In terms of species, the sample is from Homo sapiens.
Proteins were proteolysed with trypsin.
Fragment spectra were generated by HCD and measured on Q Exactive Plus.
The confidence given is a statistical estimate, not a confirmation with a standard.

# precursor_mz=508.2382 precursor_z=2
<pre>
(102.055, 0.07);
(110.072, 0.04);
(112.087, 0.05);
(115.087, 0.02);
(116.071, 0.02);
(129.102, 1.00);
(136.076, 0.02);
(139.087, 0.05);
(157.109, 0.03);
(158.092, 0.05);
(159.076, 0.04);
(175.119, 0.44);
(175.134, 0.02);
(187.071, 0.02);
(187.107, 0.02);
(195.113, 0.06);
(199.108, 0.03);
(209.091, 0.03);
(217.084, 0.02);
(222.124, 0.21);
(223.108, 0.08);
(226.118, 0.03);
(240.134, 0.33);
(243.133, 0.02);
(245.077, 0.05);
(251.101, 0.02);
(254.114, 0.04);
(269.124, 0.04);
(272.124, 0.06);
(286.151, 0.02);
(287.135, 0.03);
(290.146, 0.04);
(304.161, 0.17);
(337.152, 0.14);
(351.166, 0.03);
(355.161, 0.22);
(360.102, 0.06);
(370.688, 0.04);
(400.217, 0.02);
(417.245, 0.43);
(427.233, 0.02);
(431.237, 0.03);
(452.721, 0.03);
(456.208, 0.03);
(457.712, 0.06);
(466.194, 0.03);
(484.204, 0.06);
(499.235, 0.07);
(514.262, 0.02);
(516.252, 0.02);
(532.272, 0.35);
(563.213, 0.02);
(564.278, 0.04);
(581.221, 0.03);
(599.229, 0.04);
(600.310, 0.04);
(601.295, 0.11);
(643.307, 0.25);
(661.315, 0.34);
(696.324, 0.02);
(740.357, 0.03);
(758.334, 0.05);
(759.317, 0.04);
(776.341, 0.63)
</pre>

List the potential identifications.
(pyro)-QKDEDLER
Estimated confidence: 99%

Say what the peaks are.
mz,ion
102.055,immonium E
112.087,immonium R-NH3
157.109,y1-H2O
158.092,y1-NH3
175.119,y1
217.084,int(DE-CO)
222.124,b2-H2O
223.108,b2-NH3
240.134,b2
243.133,int(LE)
245.077,int(DE)
286.151,y2-H2O
287.135,y2-NH3
304.161,y2
337.152,b3-H2O
355.161,b3
360.102,int(DED)
400.217,y3-NH3
417.245,y3
452.721,y7^2
456.208,a4
466.194,b4-H2O
484.204,b4
499.235,parent-H2O^2
514.262,y4-H2O
532.272,y4
581.221,b5-H2O
599.229,b5
643.307,y5-H2O
661.315,y5
758.334,y6-H2O
759.317,y6-NH3
776.341,y6

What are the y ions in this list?
y1, y2, y3, y4, y5, y6 and y7.